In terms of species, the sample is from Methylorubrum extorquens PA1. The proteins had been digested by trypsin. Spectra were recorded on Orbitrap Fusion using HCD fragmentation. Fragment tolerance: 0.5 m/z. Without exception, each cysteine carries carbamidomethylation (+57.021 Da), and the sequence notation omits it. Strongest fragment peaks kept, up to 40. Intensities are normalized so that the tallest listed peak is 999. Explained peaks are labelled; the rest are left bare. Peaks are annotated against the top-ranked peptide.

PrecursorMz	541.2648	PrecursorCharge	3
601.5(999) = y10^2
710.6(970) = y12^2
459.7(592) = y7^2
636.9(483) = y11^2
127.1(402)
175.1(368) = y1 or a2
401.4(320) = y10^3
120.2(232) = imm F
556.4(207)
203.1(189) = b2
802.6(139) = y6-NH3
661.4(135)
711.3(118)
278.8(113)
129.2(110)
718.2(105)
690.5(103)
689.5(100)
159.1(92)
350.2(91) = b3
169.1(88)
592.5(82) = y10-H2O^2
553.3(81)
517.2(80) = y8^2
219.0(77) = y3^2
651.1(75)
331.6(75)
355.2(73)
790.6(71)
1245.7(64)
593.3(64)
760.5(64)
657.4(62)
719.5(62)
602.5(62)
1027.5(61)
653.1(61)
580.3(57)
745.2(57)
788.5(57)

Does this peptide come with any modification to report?
The answer is no.

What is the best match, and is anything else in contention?
AMFAPADVPERFDR
Probability: 99%

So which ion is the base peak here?
What appears at m/z 601.5 is y10^2, namely the last 10 residues (PADVPERFDR), charge 2+.

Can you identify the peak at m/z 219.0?
The peak at m/z 219.0 is the ion y3^2, which here means the last 3 residues (FDR), charge 2+.

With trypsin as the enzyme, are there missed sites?
Number missed: 1, directly after R11.